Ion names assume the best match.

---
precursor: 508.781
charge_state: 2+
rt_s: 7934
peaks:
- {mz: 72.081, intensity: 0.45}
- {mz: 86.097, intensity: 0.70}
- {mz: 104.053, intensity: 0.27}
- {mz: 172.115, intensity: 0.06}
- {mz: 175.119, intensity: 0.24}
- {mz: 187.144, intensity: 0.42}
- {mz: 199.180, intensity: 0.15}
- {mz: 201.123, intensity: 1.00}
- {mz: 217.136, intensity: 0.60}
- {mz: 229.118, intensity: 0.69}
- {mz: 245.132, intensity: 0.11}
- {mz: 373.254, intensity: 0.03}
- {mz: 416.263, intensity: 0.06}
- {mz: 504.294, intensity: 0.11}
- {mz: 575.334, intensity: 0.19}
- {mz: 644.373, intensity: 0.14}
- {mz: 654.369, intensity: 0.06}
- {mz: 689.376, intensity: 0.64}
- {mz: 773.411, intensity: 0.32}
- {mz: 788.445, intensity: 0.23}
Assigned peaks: {"175.119": "y1+ +R", "373.254": "y3+ +VV", "504.294": "y4+ +M", "575.334": "y5+ +A", "689.376": "y6+ +N", "788.445": "y7+ +V", "229.118": "b2+ +DL", "201.123": "a2+", "72.081": "immonium V", "86.097": "immonium L/I", "104.053": "immonium M"}
Hits:
1. DLVNAMVVR, probability 99%
Monoisotopic mass: 1015.5485 Da | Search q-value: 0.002 | Protein match: LPS-assembly lipoprotein LptE (lptE, Q88DN0) | Position in protein: 145-153

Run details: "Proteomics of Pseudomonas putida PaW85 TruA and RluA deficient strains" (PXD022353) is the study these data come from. Species: Pseudomonas putida KT2440. Conditions of this sample: strain: PaW85 (KT2440 isogenic); material: whole cells; genotype: wild type; medium: M9 glucose + casamino acids; time: mid-log phase. The protein sample was treated with trypsin for digestion. The measurements were made on LTQ Orbitrap XL.